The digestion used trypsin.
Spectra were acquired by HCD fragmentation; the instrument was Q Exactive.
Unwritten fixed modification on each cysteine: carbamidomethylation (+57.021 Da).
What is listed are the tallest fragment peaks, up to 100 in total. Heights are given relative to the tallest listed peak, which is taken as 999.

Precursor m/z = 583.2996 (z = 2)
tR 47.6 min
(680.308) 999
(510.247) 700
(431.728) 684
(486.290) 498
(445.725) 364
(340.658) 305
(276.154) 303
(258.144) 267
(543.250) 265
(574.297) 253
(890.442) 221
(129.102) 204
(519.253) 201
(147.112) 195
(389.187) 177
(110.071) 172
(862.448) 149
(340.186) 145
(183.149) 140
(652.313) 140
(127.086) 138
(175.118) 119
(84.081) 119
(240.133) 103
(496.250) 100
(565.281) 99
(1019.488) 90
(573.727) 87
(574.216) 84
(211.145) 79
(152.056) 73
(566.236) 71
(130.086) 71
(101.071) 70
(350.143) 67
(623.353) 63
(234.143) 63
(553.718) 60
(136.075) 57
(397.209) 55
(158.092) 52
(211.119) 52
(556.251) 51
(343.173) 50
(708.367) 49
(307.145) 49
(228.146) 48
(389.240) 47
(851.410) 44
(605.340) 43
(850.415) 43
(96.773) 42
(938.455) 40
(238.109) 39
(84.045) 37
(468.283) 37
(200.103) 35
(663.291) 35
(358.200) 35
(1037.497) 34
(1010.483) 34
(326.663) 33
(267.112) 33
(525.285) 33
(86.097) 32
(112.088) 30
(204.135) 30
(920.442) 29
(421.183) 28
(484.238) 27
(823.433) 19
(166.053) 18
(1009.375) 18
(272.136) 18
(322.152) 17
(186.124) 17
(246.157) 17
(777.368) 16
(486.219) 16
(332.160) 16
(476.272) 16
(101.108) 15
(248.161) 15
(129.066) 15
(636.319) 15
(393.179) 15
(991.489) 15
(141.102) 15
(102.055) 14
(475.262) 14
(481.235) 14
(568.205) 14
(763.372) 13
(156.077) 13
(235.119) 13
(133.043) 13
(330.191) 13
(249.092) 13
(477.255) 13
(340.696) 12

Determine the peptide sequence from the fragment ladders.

For precursor m/z 583.2996 and charge 2+: neutral mass 1164.585 Da.

y fragments, read from the C-terminus, starting with one water and one proton (19.018):
y1 147.112: +128.094 = K
y2 276.154: +129.042 = E
y3 389.240: +113.086 = L/I
y4 486.290: +97.050 = P
y5 623.353: +137.063 = H
y7 823.433: +200.080 = possibly A + E (order not shown)
y8 938.455: +115.022 = D
Step from the last y ion to MH+: 227.14 = possibly A + R, or L/I + N, or Q + V (order not shown)

b series | from N-terminus | start H+ (1.007):
b2 228.146: +227.139 = possibly A + R, or L/I + N, or Q + V (order not shown)
b3 343.173: +115.027 = D
b5 543.250: +200.077 = possibly A + E (order not shown)
b6 680.308: +137.058 = H
b7 777.368: +97.060 = P
b8 890.442: +113.074 = L/I
b9 1019.488: +129.046 = E
Taking water and the last b ion from MH+ leaves 128.09 = K

What the steps support is {227.139}D{200.077}HPLEK; they leave the rest open. Leu and Ile weigh the same, so both are written L.

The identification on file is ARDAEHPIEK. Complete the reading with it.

227.139 Da is AR, whose residues add up to 227.138.
200.077 Da is AE, whose residues add up to 200.080.
Whole peptide: calculated 1164.589 Da, measured 1164.585.

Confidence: confident
Peak annotations: 680.308: b6, 510.247: b9++, 486.290: y4, 445.725: b8++, 340.658: b6++, 276.154: y2, 258.144: y2-H2O, 543.250: b5, 574.297: precursor-H2O++, 890.442: b8, 129.102: y1-H2O, 147.112: y1, 389.187: b7++, 110.071: immonium H, 862.448: a8, 340.186: internal PIE, 183.149: internal PI-CO, 652.313: a6, 84.081: immonium K-NH3, 1019.488: b9, 211.145: internal PI, 130.086: y1-NH3, 623.353: y5, 211.119: b2-NH3, 343.173: b3, 228.146: b2, 389.240: y3, 605.340: y5-H2O, 938.455: y8, 84.045: immonium E-H2O, 468.283: y4-H2O, 663.291: b6-NH3, 86.097: immonium L/I, 112.088: immonium R-NH3, 920.442: y8-H2O, 823.433: y7, 272.136: internal RD, 777.368: b7, 101.108: immonium K, 991.489: a9, 102.055: immonium E, 235.119: internal HP